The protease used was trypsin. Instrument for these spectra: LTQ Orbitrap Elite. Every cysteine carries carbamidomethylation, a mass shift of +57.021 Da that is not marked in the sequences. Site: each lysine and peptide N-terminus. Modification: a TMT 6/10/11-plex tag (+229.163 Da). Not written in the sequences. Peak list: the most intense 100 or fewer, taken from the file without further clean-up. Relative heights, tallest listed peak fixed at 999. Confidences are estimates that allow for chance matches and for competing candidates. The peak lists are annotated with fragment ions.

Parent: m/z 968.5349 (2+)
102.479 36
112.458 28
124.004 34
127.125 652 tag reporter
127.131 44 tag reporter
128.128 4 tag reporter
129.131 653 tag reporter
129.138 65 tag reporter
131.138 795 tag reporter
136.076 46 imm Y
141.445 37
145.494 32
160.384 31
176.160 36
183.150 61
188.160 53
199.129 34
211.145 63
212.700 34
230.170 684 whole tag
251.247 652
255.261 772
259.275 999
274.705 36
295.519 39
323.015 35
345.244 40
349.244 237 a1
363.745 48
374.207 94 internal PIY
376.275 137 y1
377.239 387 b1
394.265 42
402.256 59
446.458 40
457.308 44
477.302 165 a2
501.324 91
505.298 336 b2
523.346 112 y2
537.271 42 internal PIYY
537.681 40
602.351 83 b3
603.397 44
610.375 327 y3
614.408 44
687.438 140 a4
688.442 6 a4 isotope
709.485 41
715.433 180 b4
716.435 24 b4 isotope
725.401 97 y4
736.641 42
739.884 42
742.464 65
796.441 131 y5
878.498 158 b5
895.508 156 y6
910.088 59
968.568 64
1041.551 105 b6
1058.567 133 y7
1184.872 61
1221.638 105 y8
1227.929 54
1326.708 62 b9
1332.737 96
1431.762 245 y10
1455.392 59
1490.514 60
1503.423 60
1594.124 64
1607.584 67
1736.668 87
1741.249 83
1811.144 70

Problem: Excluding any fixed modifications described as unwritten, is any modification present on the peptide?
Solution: The answer is no.

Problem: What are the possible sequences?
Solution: FQPIYYVADSFK 0.99

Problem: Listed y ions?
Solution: y1, y2, y3, y4, y5, y6, y7, y8 and y10.

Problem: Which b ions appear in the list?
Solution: b1, b2, b3, b4, b5, b6 and b9.